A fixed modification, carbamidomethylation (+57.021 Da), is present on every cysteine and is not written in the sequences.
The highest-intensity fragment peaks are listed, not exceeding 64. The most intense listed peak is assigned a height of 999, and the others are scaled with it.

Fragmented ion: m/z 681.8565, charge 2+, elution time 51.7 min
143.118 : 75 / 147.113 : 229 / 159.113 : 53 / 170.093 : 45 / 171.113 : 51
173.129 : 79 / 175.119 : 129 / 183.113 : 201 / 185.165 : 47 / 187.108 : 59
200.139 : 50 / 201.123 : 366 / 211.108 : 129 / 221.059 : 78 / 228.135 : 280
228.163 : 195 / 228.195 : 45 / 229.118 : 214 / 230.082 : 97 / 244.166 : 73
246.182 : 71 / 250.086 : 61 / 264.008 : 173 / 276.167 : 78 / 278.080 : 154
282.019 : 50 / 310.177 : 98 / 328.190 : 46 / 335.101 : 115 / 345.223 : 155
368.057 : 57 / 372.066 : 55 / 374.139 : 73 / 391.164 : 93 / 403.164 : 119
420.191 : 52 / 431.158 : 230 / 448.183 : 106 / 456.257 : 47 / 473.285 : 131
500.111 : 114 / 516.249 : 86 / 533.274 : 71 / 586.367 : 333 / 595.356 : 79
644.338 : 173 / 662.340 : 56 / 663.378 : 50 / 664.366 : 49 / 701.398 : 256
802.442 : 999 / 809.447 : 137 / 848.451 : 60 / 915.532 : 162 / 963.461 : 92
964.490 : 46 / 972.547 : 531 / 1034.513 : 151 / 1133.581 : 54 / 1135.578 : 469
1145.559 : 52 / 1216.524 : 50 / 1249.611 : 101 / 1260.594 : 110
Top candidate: LNM(+31.99)GITDLQGLR
Conf.: probable
Mods: dioxidation on M3
Monoisotopic mass: 1361.6973 Da
Matched intensity: 62%
Neutral mass: 1361.698 Da
Fragment matches: 143.118 GI-CO internal; 171.113 GI internal; 175.119 y1+; 200.139 a2+; 201.123 DL-CO internal; 211.108 b2-NH3+; 221.059 M(+31.99)G internal; 228.135 b2+; 229.118 DL internal; 250.086 NM(+31.99)-CO internal; 278.080 NM(+31.99) internal; 335.101 NM(+31.99)G internal; 345.223 y3+; 374.139 b3-NH3+; 391.164 b3+; 420.191 a4+; 431.158 b4-NH3+; 448.183 b4+; 456.257 y4-NH3+; 473.285 y4+; 586.367 y5+; 701.398 y6+; 802.442 y7+; 915.532 y8+; 972.547 y9+; 1135.578 y10+; 1249.611 y11+

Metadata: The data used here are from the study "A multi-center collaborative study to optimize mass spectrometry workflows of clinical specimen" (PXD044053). The sample material stems from Homo sapiens. Protease for the digest: trypsin. Fragmented by HCD.